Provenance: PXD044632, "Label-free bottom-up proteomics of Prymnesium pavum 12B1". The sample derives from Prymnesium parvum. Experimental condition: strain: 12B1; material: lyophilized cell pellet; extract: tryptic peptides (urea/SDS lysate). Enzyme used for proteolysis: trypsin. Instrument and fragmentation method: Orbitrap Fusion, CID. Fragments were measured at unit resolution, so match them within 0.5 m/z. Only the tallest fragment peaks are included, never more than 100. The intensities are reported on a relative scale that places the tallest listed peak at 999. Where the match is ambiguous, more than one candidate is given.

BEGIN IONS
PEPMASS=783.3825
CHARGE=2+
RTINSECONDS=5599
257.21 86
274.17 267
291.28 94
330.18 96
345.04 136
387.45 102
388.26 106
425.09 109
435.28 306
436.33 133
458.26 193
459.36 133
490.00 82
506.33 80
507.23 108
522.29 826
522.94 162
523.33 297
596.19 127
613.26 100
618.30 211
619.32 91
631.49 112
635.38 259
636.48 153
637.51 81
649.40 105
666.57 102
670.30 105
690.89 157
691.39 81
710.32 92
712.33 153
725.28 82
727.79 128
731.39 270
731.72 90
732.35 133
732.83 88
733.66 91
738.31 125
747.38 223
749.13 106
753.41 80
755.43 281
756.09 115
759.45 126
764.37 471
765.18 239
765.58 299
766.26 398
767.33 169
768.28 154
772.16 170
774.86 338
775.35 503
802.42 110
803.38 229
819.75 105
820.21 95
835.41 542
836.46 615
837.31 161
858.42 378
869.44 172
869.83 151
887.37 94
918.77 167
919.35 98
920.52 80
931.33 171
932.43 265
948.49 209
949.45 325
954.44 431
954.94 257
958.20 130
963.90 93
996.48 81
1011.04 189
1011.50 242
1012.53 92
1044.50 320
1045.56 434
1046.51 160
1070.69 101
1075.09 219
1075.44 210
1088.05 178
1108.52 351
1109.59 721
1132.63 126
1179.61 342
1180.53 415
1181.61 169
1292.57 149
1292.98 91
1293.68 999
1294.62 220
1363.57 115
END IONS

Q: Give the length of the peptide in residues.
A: The peptide has 15 residues.

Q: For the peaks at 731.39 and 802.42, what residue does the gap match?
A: Observed difference: 71.03. Matching residue: alanine (A). Residue mass: 71.04.

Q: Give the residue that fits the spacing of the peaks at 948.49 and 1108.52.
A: Peak-to-peak difference 160.03; matches cysteine (C) with carbamidomethylation, residue mass 160.03.

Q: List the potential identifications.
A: LC[+57.0215]LAC[+57.0215]LAEISGSSGK
Probability: 0.99

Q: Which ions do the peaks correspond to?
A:
b2: 274.17
y3: 291.28
y5: 435.28
b4: 458.26
y6: 522.29
b5: 618.30
b5 13C: 619.32
y7: 635.38
b6: 731.39
y8-NH3: 747.38
y8: 764.37
y8 13C: 765.18
precursor-H2O++: 774.86
b7: 802.42
y9: 835.41
y10: 948.49
b9: 1044.50
y11: 1108.52
y12: 1179.61
y13: 1292.57

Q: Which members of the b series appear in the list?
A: b2, b4, b5, b6, b7 and b9.